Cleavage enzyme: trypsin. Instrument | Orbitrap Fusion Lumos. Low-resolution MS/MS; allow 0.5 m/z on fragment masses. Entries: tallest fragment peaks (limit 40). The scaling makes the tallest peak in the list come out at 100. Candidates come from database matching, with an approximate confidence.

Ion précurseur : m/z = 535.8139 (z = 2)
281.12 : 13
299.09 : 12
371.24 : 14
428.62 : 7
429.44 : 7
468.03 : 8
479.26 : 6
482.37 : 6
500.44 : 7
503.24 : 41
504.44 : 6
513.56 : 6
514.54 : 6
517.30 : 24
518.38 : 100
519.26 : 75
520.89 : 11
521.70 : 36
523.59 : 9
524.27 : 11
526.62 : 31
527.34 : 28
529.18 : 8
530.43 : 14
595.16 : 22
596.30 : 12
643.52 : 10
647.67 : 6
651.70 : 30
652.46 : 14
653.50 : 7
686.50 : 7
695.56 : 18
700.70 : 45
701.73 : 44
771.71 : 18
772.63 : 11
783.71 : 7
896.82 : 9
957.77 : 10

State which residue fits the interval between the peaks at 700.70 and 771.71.
The gap equals 71.01 and corresponds to alanine (A), which has a residue mass of 71.04.

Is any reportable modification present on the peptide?
Nope.

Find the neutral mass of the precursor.
1069.613 Da [(m/z − 1.00728) × 2].

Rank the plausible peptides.
LGEAGLELLR - secure

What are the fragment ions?
371.24 = b4; 428.62 = b5; 523.59 = b6-18; 526.62 = prec-18(2+); 530.43 = y4; 643.52 = y5; 700.70 = y6; 771.71 = y7; 772.63 = y7 isotope; 783.71 = b8; 896.82 = b9; 957.77 = y9

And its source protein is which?
D-3-phosphoglycerate dehydrogenase (SELMODRAFT_102593, D8RVU4), residues 96 to 105; it is shared, with other genes numbering 1.

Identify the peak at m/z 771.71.
m/z 771.71 corresponds to y7, i.e. the last 7 residues (AGLELLR), charge 1+.